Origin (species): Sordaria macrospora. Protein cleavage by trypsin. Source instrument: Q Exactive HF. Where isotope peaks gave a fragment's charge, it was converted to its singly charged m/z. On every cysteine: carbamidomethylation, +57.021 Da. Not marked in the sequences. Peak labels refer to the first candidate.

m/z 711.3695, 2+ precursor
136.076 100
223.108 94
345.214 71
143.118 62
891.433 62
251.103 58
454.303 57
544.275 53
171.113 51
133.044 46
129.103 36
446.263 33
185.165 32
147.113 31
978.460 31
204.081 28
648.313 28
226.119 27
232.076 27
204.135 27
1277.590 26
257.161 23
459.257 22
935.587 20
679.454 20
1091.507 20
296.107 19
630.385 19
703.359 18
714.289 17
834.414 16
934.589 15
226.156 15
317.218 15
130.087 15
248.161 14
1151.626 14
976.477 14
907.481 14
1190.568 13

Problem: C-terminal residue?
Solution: Lysine [K].

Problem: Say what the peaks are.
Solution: y1 +K at 147.113, y2 +G at 204.135, y3 +L at 317.218, y4 +E at 446.263, y6 +AI at 630.385, y8 +NY at 907.481, b2 +AV at 171.113, b9 at 976.477, y1-H2O at 129.103, y1-NH3 at 130.087, a2 at 143.118, imm. Y at 136.076

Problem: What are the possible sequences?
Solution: AVENTNYAIELGK, probability 0.99